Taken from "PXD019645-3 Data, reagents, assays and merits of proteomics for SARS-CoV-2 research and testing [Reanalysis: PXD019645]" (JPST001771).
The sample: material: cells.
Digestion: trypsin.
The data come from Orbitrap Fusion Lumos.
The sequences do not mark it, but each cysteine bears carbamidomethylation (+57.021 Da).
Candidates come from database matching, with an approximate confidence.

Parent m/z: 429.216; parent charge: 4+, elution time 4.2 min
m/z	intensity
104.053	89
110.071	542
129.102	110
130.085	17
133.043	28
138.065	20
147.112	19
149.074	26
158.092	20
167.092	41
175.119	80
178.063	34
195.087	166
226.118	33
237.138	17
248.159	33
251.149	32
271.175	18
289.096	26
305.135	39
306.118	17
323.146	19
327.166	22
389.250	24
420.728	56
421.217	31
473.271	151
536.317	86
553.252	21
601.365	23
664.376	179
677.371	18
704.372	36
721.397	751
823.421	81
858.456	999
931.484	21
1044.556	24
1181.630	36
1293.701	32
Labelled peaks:
104.053: imm. M
110.071: imm. H
129.102: y(1)-H2O
130.085: y(1)-NH3
133.043: imm. C(cam)
147.112: y(1)
237.138: y(4)++
248.159: y(2)
327.166: int PQT
473.271: y(4)
601.365: y(5)
931.484: y(8)
1044.556: y(9)
1181.630: y(10)
Proposed peptide: MCQLHLNSEKPQTK
Reliability: 99%
PTMs: only the fixed ones | Molecular formula: C71H120N22O23S2 | Share of listed intensity explained: 28% | Cleavages seen: 7 of 13 | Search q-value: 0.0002